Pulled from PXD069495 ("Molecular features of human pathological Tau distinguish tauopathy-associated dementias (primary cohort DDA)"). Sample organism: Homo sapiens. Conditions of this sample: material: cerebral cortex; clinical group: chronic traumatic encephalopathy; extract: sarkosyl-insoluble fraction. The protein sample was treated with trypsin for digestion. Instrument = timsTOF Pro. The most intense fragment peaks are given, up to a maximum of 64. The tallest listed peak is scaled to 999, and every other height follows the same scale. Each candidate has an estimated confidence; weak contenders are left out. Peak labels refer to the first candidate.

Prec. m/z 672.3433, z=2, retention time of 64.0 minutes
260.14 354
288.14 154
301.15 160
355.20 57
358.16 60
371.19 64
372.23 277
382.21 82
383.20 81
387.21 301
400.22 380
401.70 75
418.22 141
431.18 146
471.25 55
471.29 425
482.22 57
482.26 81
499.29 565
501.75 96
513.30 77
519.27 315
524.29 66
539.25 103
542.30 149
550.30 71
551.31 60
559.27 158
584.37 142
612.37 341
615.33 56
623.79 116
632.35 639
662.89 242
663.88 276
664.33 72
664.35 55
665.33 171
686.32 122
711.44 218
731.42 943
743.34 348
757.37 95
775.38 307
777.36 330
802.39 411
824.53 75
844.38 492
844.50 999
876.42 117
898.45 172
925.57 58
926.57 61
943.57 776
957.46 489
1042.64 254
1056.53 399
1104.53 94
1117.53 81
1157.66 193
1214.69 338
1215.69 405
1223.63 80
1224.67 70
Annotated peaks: 482.22 -> y(4); 539.25 -> y(5) +G; 686.32 -> y(6) +F; 743.34 -> y(7) +G; 844.38 -> y(8) +T; 957.46 -> y(9) +L; 1056.53 -> y(10) +V; 288.14 -> b(2) +C[Propionamide]L; 387.21 -> b(3) +V; 260.14 -> a(2)
Assignment: C[Propionamide]LVLTGFGGYDK
Est. probability: 99%
Theoretical neutral mass: 1342.6591 Da
Mass error: +9.6 ppm
Intensity explained: 19%
Bonds covered: 7 of 11
From protein: Synaptic vesicle membrane protein VAT-1 homolog (VAT1, Q99536)
Organism: Homo sapiens
Residues whose order the peaks leave open: C1-L2, G9-K12